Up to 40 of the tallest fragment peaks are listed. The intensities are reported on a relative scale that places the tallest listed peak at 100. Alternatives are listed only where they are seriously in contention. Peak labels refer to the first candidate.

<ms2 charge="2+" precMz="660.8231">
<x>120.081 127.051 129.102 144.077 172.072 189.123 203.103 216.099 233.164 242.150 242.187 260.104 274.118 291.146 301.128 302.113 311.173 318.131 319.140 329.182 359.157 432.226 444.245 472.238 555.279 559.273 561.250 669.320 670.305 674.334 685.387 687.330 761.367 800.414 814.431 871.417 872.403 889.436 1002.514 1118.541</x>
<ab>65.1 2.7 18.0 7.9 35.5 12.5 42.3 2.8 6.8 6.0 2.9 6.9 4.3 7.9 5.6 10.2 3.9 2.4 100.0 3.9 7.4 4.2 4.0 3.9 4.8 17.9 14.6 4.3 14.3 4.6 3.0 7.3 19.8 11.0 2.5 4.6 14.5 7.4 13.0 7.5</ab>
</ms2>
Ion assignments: 120.081 [immonium F], 144.077 [a2], 172.072 [b2], 203.103 [y2], 216.099 [internal-QS], 242.150 [internal-IQ], 242.187 [internal-LK], 291.146 [a3], 301.128 [b3-H2O], 302.113 [b3-NH3], 311.173 [internal-IQS-H2O], 318.131 [y3], 319.140 [b3], 329.182 [internal-IQS], 359.157 [internal-KDD], 432.226 [b4], 444.245 [internal-SLKD], 472.238 [internal-LKDD], 561.250 [y5], 674.334 [y6], 761.367 [y7], 871.417 [y8-H2O], 872.403 [y8-NH3], 889.436 [y8], 1002.514 [y9], 1118.541 [b10]
Ranked matches: {"NGFIQSLKDDPS": 0.99}
Modifications: none | Error: -3.1 ppm | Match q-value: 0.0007 | Protein match: Immunoglobulin G-binding protein A (spa, P38507) | Species: Staphylococcus aureus | Termini: one end was not made by the enzyme | Stretches of unproven order: N1-G2, K8-D9, P11-S12

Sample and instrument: Origin (species): Saccharomyces cerevisiae. Conditions of this sample: material: cell lysate; extract: GFP-Trap immunoprecipitate. Digestion: trypsin. MS instrument: Q Exactive HF. Where isotope peaks gave a fragment's charge, it was converted to its singly charged m/z.